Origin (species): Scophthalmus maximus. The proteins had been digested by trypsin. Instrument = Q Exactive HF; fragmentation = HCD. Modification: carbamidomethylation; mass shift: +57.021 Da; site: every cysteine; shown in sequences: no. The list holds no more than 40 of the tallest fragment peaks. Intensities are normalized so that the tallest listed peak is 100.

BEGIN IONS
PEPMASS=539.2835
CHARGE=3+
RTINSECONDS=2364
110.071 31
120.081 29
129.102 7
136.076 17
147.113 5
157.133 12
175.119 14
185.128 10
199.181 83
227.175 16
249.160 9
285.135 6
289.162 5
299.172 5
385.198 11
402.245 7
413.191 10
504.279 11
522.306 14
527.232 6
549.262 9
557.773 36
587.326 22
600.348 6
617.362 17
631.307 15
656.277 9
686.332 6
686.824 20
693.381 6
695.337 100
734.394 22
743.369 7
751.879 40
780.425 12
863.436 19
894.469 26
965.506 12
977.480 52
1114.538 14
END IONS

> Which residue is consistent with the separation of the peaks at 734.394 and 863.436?
With a residue mass of 129.043, glutamate (E) matches the gap of 129.042.

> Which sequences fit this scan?
LLGAFHNEFGQLNR
Certainty: 99%

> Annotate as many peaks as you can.
175.119  y1
289.162  y2
402.245  y3
587.326  y5
734.394  y6
863.436  y7
977.480  y8
1114.538  y9
557.773  y9²⁺
631.307  y10²⁺
695.337  y12²⁺
751.879  y13²⁺
227.175  b2
549.262  y9-NH3²⁺
686.332  y12-H2O²⁺
686.824  y12-NH3²⁺
743.369  y13-NH3²⁺
199.181  a2
285.135  internal FH
413.191  internal GAFH
110.071  immonium H
120.081  immonium F
Probable co-eluting peptide: LANYLETVR, charge 2, m/z 539.80; its peaks: b2 185.128, b3 299.172, y4 504.279, y5 617.362, y6 780.425, y7 894.469, y8 965.506